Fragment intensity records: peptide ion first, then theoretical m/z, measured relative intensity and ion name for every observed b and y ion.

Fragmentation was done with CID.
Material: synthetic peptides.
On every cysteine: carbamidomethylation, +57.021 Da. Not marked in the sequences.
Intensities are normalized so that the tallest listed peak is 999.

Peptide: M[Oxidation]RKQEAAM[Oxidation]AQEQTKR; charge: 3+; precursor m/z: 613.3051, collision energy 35
532.320 [333] = y4
575.288 [666] = y10^2+
661.363 [666] = y5
789.421 [666] = y6
832.398 [999] = b14^2+
860.458 [666] = y7

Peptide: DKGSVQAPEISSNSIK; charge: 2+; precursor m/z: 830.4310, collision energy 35
301.151 [10] = b3
347.229 [20] = y3
388.183 [10] = b4
461.272 [10] = y4
487.251 [70] = b5
548.304 [30] = y5
615.310 [70] = b6
635.336 [150] = y6
686.347 [260] = b7
700.836 [20] = b14^2+
708.870 [10] = y14^2+
748.420 [90] = y7
772.918 [310] = y15^2+
877.463 [30] = y8
912.442 [50] = b9
974.515 [999] = y9
1025.526 [100] = b10
1045.552 [460] = y10
1112.558 [30] = b11
1173.611 [280] = y11
1199.590 [10] = b12
1272.679 [100] = y12
1313.633 [20] = b13
1359.711 [50] = y13
1400.665 [20] = b14
1416.733 [130] = y14
1513.749 [30] = b15

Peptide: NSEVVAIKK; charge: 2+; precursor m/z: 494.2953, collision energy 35
147.113 [87] = y1
202.082 [695] = b2
275.208 [217] = y2
329.237 [109] = y6^2+
331.125 [500] = b3
388.292 [673] = y3
393.758 [130] = y7^2+
421.243 [65] = b8^2+
430.193 [391] = b4
437.274 [956] = y8^2+
459.329 [717] = y4
529.262 [87] = b5
558.397 [760] = y5
600.299 [282] = b6
657.466 [999] = y6
713.383 [239] = b7
786.508 [934] = y7
841.478 [109] = b8
873.540 [109] = y8

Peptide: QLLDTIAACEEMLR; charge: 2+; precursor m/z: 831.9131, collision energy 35
288.203 [30] = y2
355.234 [60] = b3
419.243 [90] = y3
470.261 [70] = b4
490.220 [10] = y8^2+
548.286 [90] = y4
571.309 [60] = b5
597.286 [30] = y10^2+
654.800 [40] = y11^2+
677.329 [120] = y5
684.393 [160] = b6
711.342 [150] = y12^2+
755.430 [140] = b7
767.884 [140] = y13^2+
837.359 [80] = y6
908.396 [569] = y7
979.434 [999] = y8
986.498 [40] = b9
1092.518 [200] = y9
1115.540 [20] = b10
1193.565 [130] = y10
1244.583 [40] = b11
1308.592 [180] = y11
1375.623 [30] = b12
1421.676 [90] = y12
1488.707 [50] = b13